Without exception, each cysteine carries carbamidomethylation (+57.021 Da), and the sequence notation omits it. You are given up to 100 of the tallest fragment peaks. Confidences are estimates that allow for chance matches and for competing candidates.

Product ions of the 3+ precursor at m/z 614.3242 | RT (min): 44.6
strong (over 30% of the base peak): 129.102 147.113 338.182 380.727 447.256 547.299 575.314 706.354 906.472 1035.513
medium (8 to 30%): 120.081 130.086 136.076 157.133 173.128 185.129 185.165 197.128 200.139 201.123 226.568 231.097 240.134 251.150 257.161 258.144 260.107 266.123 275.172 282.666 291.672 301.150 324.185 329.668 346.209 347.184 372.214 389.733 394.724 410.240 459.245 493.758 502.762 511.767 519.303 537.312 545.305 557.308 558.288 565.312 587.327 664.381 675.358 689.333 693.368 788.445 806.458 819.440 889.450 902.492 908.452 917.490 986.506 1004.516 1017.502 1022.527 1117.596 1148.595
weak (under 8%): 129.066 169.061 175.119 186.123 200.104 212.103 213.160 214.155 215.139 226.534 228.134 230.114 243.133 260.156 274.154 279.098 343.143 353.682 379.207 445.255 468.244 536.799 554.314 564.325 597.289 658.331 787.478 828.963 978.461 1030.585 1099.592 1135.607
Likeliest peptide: EGKIHQIESIMQTAQK
Estimated confidence: very high
Not ruled out: none close
Mods: none; Calculated monoisotopic mass: 1839.9513 Da; Precursor mass error: -0.3 ppm; Share of listed intensity explained: 68%
Fragment assignments: 147.113 [y1] | 275.172 [y2] | 346.209 [y3] | 447.256 [y4] | 575.314 [y5] | 706.354 [y6] | 353.682 [y6++] | 819.440 [y7] | 906.472 [y8] | 1035.513 [y9] | 1148.595 [y10] | 565.312 [b5] | 693.368 [b6] | 347.184 [b6++] | 806.458 [b7] | 1022.527 [b9] | 511.767 [b9++] | 1135.607 [b10] | 129.102 [y1-H2O] | 130.086 [y1-NH3] | 257.161 [y2-H2O] | 258.144 [y2-NH3] | 557.308 [y5-H2O] | 558.288 [y5-NH3] | 689.333 [y6-NH3] | 889.450 [y8-NH3] | 1017.502 [y9-H2O] | 169.061 [b2-H2O] | 410.240 [b4-H2O] | 547.299 [b5-H2O] | 274.154 [b5-H2O++] | 675.358 [b6-H2O] | 338.182 [b6-H2O++] | 788.445 [b7-H2O] | 394.724 [b7-H2O++] | 917.490 [b8-H2O] | 459.245 [b8-H2O++] | 1004.516 [b9-H2O] | 502.762 [b9-H2O++] | 1117.596 [b10-H2O] | 537.312 [a5] | 173.128 [int(SI-CO)] | 186.123 [int(GK)] | 200.104 [int(AQ)] | 201.123 [int(SI)] | 212.103 [int(QT-H2O)] | 215.139 [int(IE-CO)] | 230.114 [int(QT)] | 243.133 [int(IE)] | 251.150 [int(IH)] | 260.107 [int(MQ)] | 266.123 [int(HQ)] | 301.150 [int(QTA)] | 379.207 [int(IHQ)]

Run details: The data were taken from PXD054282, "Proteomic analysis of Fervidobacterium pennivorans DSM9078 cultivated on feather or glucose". This sample is of Fervidobacterium pennivorans DSM 9078 origin. Sample details: strain: DSM 9078; genome: CP003260. Proteins were cut into peptides with trypsin. The mass spectrometer was Orbitrap Exploris 480.